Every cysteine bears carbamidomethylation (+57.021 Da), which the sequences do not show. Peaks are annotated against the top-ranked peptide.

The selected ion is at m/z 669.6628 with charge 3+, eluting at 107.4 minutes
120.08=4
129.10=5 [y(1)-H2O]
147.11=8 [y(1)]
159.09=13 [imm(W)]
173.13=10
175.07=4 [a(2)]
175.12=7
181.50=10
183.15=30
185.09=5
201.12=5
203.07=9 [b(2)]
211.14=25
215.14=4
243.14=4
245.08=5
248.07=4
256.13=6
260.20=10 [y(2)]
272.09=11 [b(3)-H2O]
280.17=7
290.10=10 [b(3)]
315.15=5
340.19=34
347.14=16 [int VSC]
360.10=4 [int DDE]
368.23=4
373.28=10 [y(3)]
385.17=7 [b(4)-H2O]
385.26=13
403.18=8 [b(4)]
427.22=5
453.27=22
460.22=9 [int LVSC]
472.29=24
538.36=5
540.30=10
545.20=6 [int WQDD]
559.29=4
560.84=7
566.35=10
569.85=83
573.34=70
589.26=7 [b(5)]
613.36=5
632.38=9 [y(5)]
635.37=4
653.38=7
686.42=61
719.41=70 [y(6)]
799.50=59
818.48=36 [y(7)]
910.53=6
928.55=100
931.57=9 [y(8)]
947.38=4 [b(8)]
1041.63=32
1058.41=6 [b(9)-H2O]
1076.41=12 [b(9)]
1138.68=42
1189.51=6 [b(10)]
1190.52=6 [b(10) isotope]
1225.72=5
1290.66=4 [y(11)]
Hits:
- SDSLWQDDELVSCVLLK, almost certain, 99%
Mods: only the fixed ones
Molecular formula: C87H139N21O31S
Theoretical neutral mass: 2005.9667 Da
Precursor mass error: -0.0 ppm
Intensity explained: 29%
Cleavages seen: 13 of 16
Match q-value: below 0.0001
Protein: Glutamate/leucine/phenylalanine/valine dehydrogenase family protein (TGME49_249390, S8EVN8)
Protein positions: 1117-1133
Taxon: Toxoplasma gondii
Neutral mass: 2005.967 Da
Stretches of unproven order: S1-D2, C13-V14
Probable second peptide in the scan: LSPLELLTSPLR/2 at m/z 669.90, with y(1) 175.12, b(2) 201.12, y(3) 385.26, y(4) 472.29, b(5) 540.30, y(5) 573.34, b(6) 653.38, y(6) 686.42, y(7) 799.50, y(8) 928.55, y(9) 1041.63, y(10) 1138.68, y(11) 1225.72

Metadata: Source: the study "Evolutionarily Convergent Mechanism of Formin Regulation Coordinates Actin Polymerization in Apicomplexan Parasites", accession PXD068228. The sample comes from Toxoplasma gondii ME49. Conditions of this sample: strain: ME49; extract: in-gel tryptic digest. The peptides result from digestion with trypsin. The experiment used Orbitrap Eclipse as its mass spectrometer.